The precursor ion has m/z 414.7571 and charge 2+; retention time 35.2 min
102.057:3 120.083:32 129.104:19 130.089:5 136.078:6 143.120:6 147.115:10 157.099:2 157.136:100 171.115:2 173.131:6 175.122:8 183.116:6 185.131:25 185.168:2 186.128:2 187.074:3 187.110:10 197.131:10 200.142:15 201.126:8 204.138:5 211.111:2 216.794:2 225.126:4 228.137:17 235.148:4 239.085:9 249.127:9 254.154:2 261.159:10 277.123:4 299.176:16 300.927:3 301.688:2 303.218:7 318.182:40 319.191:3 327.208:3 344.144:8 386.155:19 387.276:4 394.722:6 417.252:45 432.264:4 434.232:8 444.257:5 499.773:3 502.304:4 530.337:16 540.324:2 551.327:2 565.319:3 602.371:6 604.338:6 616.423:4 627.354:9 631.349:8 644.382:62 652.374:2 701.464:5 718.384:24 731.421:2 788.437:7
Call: AINIVGGGK, 0.99
Matched intensity: 60%
Bonds covered: 7 of 8
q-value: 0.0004
Protein match: Aspartate--tRNA ligase (aspS, A0A1D2K775)
Protein's organism: Brochothrix thermosphacta
Stretches of unproven order: A1-I2
Fragment matches: y1-H2O at 129.104, y1-NH3 at 130.089, y1 at 147.115, VG internal at 157.099, a2 at 157.136, b2 at 185.131, y2-H2O at 186.128, y2-NH3 at 187.110, IN-CO internal at 200.142, y2 at 204.138, IN internal at 228.137, y3 at 261.159, b3 at 299.176, y4 at 318.182, NIV internal at 327.208, y5 at 417.252, y6 at 530.337, b6-NH3 at 551.327, y7-NH3 at 627.354, y7 at 644.382

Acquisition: Experimental condition: material: bacterial cells; medium: meat simulation medium; time: exponential growth phase. The peptides come from proteins digested with trypsin. Acquisition: HCD on Q Exactive HF-X.